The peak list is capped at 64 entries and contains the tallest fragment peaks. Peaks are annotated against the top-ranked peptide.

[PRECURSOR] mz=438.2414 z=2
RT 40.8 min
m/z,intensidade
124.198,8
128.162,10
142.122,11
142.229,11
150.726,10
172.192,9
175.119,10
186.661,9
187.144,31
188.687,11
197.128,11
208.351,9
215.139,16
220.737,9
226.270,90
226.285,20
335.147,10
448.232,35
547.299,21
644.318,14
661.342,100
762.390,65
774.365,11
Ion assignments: y5 at 661.342, y6 at 762.390, y3 at 448.232, a2 at 187.144, y4 at 547.299, b2 at 215.139, y5-NH3 at 644.318, b2-H2O at 197.128, y1 at 175.119, y2 at 335.147
Suggested sequence: ITNVLC(cam)R
Estimated confidence: near certain, 99%
Modified residues: carbamidomethylation on C6
Chemical formula: C36H66N12O11S
Theoretical neutral mass: 874.4695 Da
Mass error: -1.4 ppm
Intensity explained: 59%
Residues the ladder does not order: none

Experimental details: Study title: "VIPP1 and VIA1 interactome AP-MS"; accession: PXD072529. Species listed for the study: Synechocystis sp. PCC 6803 and Chlamydomonas reinhardtii. Sample details: extract: co-immunoprecipitation eluate, in-gel trypsin digest. Digested with trypsin. Dissociation method: HCD.